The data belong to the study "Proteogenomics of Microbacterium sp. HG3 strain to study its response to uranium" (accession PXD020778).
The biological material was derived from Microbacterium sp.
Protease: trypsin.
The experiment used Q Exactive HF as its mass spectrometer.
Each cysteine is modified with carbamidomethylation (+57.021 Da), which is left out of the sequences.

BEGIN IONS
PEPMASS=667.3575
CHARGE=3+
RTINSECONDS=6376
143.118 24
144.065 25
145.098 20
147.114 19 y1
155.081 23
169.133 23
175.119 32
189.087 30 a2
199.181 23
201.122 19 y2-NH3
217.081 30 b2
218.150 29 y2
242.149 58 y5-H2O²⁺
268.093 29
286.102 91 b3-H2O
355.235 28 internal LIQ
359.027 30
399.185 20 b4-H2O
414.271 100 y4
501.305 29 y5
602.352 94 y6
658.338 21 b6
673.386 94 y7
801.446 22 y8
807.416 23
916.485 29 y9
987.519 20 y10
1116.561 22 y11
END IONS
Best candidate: DTSLIQLLEADQATSPVAK - firm, 99%
Modified residues: none
Calculated monoisotopic mass: 1999.0474 Da
Precursor mass error: +1.7 ppm
Neutral mass: 1999.051 Da
Order not shown by the fragments: D1-T2, S3-Q6, P16-V17